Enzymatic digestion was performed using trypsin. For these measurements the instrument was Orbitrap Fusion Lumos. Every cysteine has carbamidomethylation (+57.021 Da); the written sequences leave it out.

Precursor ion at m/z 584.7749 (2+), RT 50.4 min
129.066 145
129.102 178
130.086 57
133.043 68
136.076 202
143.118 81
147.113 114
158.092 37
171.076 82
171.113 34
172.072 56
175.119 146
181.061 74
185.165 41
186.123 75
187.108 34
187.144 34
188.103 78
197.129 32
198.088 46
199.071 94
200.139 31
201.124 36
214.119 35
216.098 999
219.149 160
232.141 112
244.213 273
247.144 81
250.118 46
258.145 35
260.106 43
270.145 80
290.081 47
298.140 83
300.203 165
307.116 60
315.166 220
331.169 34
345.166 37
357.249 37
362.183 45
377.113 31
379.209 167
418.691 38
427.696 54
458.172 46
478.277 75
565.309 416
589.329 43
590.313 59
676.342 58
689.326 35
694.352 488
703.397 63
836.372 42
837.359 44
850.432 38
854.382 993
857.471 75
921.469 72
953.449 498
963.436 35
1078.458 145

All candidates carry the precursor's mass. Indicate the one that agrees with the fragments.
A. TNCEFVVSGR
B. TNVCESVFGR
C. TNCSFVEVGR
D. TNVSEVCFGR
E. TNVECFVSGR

B, peptide TNVCESVFGR. b and y ion matches: 4 for A, 11 for B, 4 for C, 8 for D and 8 for E.

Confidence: confident
Matched peaks: {"C(cam) immonium": 133.043, "y1-NH3": 158.092, "y1": 175.119, "int. NV-CO": 186.123, "int. SV": 187.108, "a2": 188.103, "b2-H2O": 198.088, "b2-NH3": 199.071, "int. NV": 214.119, "b2": 216.098, "int. VF-CO": 219.149, "y2": 232.141, "int. VF": 247.144, "int. VC": 260.106, "int. CE": 290.081, "b3-NH3": 298.140, "b3": 315.166, "y3-NH3": 362.183, "int. CES": 377.113, "y3": 379.209, "y7-H2O(2+)": 418.691, "y7(2+)": 427.696, "b4-NH3": 458.172, "y4": 478.277, "y5": 565.309, "y6-H2O": 676.342, "y6": 694.352, "y7-H2O": 836.372, "y7-NH3": 837.359, "y7": 854.382, "y8": 953.449}